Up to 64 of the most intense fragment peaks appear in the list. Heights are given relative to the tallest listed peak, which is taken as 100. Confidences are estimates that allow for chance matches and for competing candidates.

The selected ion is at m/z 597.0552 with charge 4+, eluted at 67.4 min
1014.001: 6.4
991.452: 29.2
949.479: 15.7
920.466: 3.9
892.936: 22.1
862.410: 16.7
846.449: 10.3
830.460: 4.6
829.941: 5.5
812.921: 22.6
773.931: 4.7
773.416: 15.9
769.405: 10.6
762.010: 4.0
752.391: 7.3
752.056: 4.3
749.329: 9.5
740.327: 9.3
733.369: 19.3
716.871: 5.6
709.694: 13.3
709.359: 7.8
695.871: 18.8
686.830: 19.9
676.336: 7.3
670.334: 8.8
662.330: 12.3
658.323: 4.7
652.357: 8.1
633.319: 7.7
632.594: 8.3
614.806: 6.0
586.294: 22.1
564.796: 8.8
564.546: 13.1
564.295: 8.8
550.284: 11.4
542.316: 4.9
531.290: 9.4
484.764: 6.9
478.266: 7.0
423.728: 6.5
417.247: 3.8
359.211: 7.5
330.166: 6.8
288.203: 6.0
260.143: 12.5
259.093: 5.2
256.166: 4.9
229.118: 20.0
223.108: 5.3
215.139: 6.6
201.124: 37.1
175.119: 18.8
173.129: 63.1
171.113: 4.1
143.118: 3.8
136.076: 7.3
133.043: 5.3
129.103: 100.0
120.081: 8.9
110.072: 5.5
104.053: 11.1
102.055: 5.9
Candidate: MKVELC[+57.0215]SFSGYKIYPGHGRR (confidence 99%)
PTMs: carbamidomethylation on C6; Formula: C106H165N31O28S2; Calculated monoisotopic mass: 2384.1882 Da; Precursor error: +1.5 ppm; Source protein: Large ribosomal subunit protein eL24 (RPL24, P83731); Location: 1-20; Organism: Homo sapiens; Observed mass: 2384.192 Da
Peak annotations:
175.119 y1
478.266 y8++
542.316 y9++
652.357 y11++
695.871 y12++
769.405 y13++
812.921 y14++
892.936 y15++
949.479 y16++
633.319 y16+++
1014.001 y17++
676.336 y17+++
709.359 y18+++
752.056 y19+++
564.295 y19++++
260.143 b2
359.211 b3
102.055 E immonium
104.053 M immonium
110.072 H immonium
120.081 F immonium
133.043 C(cam) immonium
136.076 Y immonium
564.546 y19++++ isotope
564.796 y19++++ 2nd isotope
709.694 y18+++ isotope
752.391 y19+++ isotope

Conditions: Sample source (organism): Homo sapiens. Experimental condition: strain: K562; material: cytoplasmic fraction; extract: total protein; method: nanoLC-MS/MS Q Exactive Plus, data-dependent; fraction: unfractionated. Peptides were generated by digestion with trypsin. The spectra were recorded with HCD fragmentation.